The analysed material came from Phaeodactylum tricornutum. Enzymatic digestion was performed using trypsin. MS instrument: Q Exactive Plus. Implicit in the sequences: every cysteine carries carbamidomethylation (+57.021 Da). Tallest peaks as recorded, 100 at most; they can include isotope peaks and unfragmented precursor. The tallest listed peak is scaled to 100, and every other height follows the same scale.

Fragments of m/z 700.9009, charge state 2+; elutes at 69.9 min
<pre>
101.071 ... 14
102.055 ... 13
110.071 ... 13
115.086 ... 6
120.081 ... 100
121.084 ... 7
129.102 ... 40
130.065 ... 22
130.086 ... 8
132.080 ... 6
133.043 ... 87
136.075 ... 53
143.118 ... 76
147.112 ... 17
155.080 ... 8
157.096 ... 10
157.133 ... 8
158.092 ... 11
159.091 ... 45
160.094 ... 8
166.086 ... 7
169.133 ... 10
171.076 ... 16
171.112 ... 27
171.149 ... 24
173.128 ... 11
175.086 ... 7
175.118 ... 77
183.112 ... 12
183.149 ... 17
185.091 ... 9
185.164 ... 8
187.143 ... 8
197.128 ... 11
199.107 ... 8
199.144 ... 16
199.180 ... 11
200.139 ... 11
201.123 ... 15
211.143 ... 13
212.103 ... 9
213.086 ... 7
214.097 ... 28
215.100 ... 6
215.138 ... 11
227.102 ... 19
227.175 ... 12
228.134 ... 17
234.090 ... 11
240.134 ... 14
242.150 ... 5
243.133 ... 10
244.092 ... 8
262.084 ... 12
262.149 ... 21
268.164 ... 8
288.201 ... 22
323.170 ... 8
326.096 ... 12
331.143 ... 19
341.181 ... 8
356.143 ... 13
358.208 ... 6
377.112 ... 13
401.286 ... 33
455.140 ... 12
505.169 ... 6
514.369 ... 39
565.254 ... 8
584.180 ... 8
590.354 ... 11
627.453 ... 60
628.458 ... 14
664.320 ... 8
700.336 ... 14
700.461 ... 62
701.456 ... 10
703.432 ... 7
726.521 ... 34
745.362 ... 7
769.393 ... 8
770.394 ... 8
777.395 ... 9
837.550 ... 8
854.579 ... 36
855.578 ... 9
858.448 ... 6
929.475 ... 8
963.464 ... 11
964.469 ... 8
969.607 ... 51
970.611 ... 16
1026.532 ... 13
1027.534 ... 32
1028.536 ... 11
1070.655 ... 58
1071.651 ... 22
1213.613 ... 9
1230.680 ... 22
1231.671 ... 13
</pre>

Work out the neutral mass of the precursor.
Evaluating 2 × (m/z − 1.00728) gives 1399.787 Da.

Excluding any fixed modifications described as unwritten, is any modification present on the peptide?
Negative.

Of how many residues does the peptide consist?
Number of residues: 12.

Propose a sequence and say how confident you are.
GLCTDQVLLLLR
How sure: 0.99

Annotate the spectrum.
133.043 [imm C(cam)], 175.118 [y1], 143.118 [a2], 627.453 [y5], 1070.655 [y9], 969.607 [y8], 514.369 [y4], 854.579 [y7], 726.521 [y6], 401.286 [y3], 171.112 [b2], 1230.680 [y10], 1071.651 [y9 isotope], 288.201 [y2], 331.143 [b3], 970.611 [y8 isotope], 101.071 [imm Q], 628.458 [y5 isotope], 377.112 [int CTD], 158.092 [y1-17], 855.578 [y7 isotope], 837.550 [y7-17], 505.169 [int CTDQ]

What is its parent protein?
Uncharacterized protein (PHATR_43957, B5Y4W5), residues 877 to 888.

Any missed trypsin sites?
No.

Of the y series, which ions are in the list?
y1, y2, y3, y4, y5, y6, y7, y8, y9 and y10.